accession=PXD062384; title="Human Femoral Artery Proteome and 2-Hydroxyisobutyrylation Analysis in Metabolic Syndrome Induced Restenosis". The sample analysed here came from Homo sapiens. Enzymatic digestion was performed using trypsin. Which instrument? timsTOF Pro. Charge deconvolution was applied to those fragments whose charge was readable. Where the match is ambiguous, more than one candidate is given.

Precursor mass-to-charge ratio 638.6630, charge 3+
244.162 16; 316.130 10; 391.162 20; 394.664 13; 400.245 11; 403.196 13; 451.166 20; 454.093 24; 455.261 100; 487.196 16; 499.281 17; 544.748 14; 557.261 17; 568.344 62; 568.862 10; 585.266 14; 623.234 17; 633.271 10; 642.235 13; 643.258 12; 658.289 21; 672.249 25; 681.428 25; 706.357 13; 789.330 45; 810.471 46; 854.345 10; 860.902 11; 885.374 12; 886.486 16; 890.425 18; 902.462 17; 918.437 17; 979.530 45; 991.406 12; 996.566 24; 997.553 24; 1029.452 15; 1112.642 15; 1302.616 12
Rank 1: VSNDNQFLWELIGGPPK
Est. probability: 90%
Other contenders: none in contention
Elemental formula: C88H132N22O26; Calculated mass: 1912.9683 Da; Error: -0.6 ppm; Protein: Thrombospondin-2 (THBS2, P35442); Position in protein: 297-313; Protein's organism: Homo sapiens
Annotation:
ion	m/z
y2	244.162
WE internal	316.130
y5	455.261
y6	568.344
b6	658.289
y7	681.428
y8	810.471
b8	918.437
y9-NH3	979.530
y9	996.566